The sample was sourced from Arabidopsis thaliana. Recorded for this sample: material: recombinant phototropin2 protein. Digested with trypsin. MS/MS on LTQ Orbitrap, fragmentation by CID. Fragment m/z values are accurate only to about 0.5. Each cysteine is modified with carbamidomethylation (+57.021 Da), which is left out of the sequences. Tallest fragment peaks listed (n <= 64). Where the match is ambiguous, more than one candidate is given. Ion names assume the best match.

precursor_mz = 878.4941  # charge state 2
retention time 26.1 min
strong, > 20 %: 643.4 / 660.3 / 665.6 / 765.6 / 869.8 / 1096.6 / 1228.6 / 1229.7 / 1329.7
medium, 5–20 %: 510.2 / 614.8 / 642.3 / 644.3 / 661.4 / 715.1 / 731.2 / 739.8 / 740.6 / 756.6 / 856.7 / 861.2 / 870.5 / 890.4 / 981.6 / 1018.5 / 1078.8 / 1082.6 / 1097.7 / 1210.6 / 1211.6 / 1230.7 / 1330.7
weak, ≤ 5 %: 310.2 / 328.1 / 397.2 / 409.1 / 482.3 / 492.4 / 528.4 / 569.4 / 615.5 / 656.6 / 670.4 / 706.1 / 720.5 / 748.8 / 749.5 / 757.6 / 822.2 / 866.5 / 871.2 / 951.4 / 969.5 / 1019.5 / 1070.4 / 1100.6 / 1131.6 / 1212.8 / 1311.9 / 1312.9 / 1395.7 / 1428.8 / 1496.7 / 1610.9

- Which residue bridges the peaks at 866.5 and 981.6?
  The spacing of 115.1 matches aspartate (D), whose residue mass is 115.0.

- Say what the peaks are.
  310.2 -> b_3-H2O, 328.1 -> b_3, 409.1 -> b_4-H2O, 510.2 -> b_5-H2O or y_9²⁺, 528.4 -> b_5, 614.8 -> y_11²⁺, 642.3 -> y_6-H2O, 643.4 -> y_6-NH3, 644.3 -> y_6-NH3 iso1, 660.3 -> y_6, 661.4 -> y_6 iso1, 665.6 -> y_12²⁺, 720.5 -> b_7-H2O, 765.6 -> y_14²⁺, 822.2 -> y_15²⁺, 866.5 -> b_8, 869.8 -> prec-H2O²⁺, 890.4 -> y_8, 981.6 -> b_9, 1018.5 -> y_9, 1019.5 -> y_9 iso1, 1096.6 -> b_10, 1097.7 -> b_10 iso1, 1131.6 -> y_10, 1210.6 -> y_11-H2O, 1211.6 -> y_11-NH3, 1212.8 -> y_11-NH3 iso1, 1228.6 -> y_11, 1229.7 -> y_11 iso1, 1329.7 -> y_12, 1330.7 -> y_12 iso1, 1395.7 -> b_13, 1428.8 -> y_13, 1496.7 -> b_14

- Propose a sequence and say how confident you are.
  LLTVTPIKDDQGNTIK
Match confidence: 99%

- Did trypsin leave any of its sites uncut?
  The count is 1, after K8.

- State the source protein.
  Phototropin-2 (PHOT2, P93025), residues 213 to 228; number of other genes with the same peptide: 1.

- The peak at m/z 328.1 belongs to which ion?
  The peak at m/z 328.1 is assigned to b_3, which represents the first 3 residues (LLT), charge 1+.

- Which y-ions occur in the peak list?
  y6, y8, y9, y10, y11, y12, y13, y14 and y15.